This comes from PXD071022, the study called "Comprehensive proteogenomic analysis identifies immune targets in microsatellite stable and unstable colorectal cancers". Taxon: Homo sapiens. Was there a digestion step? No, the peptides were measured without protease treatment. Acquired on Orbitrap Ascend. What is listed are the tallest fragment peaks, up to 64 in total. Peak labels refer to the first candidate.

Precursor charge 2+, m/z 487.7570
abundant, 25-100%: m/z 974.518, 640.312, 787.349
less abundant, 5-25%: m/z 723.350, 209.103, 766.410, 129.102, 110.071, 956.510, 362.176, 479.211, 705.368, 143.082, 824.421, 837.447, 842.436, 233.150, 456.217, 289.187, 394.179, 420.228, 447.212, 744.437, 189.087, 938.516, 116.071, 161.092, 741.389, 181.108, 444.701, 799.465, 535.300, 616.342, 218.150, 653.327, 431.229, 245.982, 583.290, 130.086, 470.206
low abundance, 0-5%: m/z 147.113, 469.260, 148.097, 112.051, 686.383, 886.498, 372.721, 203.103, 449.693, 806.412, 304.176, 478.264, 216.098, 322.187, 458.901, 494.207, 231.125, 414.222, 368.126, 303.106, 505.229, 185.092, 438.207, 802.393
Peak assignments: {"y6+": 653.327, "y7+": 766.410, "y8+": 837.447, "b2+": 209.103, "b3+": 322.187, "b3-H2O+": 304.176, "b7-NH3+": 705.368, "a2+": 181.108, "imm. H": 110.071}
Proposed peptide: HAIGKSQSF
Match probability: 75%
Likely co-fragmented peptide: STM(ox)GYMAAK (2+, m/z 488.22): y1+ 147.113, b2+ 189.087, y2+ 218.150, y3+ 289.187, y4+ 420.228, y5+ 583.290, y6+ 640.312, y7+ 787.349